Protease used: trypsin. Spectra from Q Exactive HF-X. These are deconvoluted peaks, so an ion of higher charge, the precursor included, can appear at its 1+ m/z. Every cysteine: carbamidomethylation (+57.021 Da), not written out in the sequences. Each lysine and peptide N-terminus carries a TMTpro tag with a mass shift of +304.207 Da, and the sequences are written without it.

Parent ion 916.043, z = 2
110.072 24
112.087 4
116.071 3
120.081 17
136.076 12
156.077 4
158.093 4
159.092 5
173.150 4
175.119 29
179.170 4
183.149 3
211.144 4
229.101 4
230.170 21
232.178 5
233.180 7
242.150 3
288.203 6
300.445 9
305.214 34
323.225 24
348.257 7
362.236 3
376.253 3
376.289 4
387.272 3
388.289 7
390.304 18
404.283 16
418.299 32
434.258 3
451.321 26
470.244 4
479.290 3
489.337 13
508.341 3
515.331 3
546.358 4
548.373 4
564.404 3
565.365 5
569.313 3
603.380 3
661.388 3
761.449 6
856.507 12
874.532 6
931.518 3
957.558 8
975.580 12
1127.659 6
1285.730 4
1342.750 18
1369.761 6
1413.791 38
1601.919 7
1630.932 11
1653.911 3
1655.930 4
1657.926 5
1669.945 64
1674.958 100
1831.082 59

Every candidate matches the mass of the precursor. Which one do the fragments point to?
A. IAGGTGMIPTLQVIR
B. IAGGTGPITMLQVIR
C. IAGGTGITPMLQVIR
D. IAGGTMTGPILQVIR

Final answer: C, IAGGTGITPMLQVIR. In terms of matched b and y ions, the counts are 13 for A, 13 for B, 17 for C and 12 for D.

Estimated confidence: 99%
Explained peaks:
y1+ 175.119
y2+ 288.203
y3+ 387.272
y4+ 515.331
y7+ 856.507
y8+ 957.558
y10+ 1127.659
y12+ 1285.730
y13+ 1342.750
y14+ 1413.791
b1+ 418.299
b2+ 489.337
b3+ 546.358
b4+ 603.380
b6+ 761.449
b7+ 874.532
b8+ 975.580
y1-NH3+ 158.093
a1+ 390.304
p+ 1831.082
internal-PMLQ 470.244
internal-PMLQV 569.313
imm(R-NH3) 112.087
whole tag 305.214